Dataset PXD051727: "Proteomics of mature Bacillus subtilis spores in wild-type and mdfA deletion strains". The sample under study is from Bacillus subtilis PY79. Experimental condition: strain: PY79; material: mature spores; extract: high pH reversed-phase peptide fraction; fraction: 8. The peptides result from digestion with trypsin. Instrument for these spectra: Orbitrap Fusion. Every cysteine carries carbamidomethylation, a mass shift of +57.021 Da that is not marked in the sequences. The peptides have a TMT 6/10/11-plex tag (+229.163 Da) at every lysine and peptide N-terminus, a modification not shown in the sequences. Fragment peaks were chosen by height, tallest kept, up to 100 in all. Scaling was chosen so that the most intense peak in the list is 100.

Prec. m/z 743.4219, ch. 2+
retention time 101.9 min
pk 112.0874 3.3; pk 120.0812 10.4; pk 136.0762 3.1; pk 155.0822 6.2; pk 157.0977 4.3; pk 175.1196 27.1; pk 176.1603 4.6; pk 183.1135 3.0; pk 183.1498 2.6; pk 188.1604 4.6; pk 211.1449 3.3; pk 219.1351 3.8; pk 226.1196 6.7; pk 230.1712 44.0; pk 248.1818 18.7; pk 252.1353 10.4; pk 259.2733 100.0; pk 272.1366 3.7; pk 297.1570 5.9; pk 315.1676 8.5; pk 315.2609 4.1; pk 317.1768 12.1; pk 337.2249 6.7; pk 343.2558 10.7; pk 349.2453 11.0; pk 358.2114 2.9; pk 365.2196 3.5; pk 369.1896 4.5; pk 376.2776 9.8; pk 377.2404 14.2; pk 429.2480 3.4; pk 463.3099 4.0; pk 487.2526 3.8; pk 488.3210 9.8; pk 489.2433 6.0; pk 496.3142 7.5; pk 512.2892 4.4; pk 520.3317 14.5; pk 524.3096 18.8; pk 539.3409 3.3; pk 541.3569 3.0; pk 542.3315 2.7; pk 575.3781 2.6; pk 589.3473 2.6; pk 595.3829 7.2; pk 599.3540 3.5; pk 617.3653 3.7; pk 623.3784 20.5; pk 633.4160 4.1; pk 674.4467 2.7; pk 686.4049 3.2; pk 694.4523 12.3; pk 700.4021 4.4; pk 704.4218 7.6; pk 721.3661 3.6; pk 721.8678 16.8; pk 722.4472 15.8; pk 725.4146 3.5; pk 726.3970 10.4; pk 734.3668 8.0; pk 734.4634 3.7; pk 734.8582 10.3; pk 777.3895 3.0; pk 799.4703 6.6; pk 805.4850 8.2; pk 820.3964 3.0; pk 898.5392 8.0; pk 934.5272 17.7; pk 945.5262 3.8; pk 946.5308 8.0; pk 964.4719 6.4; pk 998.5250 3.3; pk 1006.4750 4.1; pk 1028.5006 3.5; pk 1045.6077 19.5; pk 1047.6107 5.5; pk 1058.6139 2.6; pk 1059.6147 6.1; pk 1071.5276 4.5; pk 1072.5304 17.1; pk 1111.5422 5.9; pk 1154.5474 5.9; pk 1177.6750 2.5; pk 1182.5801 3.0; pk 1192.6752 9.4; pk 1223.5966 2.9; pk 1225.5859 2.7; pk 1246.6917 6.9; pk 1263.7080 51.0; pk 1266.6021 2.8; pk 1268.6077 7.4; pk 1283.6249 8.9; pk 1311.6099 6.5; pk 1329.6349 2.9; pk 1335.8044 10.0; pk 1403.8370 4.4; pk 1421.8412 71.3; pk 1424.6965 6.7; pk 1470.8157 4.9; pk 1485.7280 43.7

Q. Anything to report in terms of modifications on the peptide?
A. Yes, namely oxidation on M5.

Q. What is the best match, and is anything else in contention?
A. FFVVM(ox)ELLSR
Confidence: almost certain, 99%

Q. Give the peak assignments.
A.
y1: 175.1196
y4: 488.3210
y5: 617.3653
b1: 377.2404
b2: 524.3096
b3: 623.3784
b4: 722.4472
b6: 998.5250
y3-NH3: 358.2114
y5-H2O: 599.3540
y6-CH4SO: 700.4021
y7-CH4SO: 799.4703
y8-CH4SO: 898.5392
y9-CH4SO: 1045.6077
b5-CH4SO: 805.4850
b6-CH4SO: 934.5272
b7-CH4SO: 1047.6107
a1: 349.2453
a2: 496.3142
a3: 595.3829
a4: 694.4523
Imm-R-NH3: 112.0874
Imm-F: 120.0812
whole tag: 230.1712

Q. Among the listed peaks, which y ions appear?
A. y1, y4 and y5.

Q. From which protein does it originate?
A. Carbamoyl phosphate synthase arginine-specific large chain (carB, P18185), residues 432 to 441.

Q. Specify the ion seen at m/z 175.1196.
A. m/z 175.1196 = y1; the last residue (R), charge 1+.